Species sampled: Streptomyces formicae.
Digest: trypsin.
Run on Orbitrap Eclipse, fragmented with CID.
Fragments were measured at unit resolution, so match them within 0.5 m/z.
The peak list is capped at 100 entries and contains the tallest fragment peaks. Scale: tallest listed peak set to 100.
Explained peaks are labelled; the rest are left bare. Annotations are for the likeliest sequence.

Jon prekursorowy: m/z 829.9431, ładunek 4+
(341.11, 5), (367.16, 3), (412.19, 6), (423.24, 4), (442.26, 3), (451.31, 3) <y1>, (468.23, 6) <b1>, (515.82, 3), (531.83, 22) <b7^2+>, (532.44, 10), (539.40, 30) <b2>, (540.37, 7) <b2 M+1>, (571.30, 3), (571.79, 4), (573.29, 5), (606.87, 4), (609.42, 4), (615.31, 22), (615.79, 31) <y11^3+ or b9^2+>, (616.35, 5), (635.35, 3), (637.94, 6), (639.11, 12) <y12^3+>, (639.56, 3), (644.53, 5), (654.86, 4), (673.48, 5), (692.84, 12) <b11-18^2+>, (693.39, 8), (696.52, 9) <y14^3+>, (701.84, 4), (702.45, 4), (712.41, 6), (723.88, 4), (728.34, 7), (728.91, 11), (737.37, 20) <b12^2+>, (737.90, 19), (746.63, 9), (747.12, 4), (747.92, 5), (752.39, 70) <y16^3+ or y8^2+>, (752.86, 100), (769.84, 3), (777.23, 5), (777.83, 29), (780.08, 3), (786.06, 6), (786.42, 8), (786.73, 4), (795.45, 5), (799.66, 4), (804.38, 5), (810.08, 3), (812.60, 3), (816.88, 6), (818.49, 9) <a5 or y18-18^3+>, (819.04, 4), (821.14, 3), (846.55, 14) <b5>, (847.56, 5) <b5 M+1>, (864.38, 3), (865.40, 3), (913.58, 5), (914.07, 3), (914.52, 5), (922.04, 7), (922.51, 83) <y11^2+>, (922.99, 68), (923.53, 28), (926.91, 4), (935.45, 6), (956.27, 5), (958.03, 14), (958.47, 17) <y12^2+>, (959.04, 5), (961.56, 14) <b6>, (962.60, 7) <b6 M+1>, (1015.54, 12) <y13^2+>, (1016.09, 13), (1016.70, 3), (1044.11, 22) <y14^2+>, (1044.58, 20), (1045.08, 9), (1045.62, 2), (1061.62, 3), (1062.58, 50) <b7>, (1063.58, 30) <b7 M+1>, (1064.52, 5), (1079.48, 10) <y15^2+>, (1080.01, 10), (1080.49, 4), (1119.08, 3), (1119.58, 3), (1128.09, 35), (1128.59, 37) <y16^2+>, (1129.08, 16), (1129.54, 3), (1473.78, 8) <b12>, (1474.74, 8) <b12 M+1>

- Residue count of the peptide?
  Length: 23 residues.

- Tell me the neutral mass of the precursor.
  M = (m/z − 1.00728) × 4 = 3315.743 Da.

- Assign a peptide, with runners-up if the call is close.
    (+304.21)-YAPPLDTPAGDAPENGTAEDFK(+304.21)K(+304.21) | high, 99%

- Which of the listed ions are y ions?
  y1, y11, y12, y13, y14, y15 and y16.

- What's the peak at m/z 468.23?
  The signal at m/z 468.23 is annotated b1: the first residue (Y), charge 1+.

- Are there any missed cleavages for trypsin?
  1, after K22.

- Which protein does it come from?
  Cytochrome (KY5_6931, A0A291QJP6), residues 130 to 152.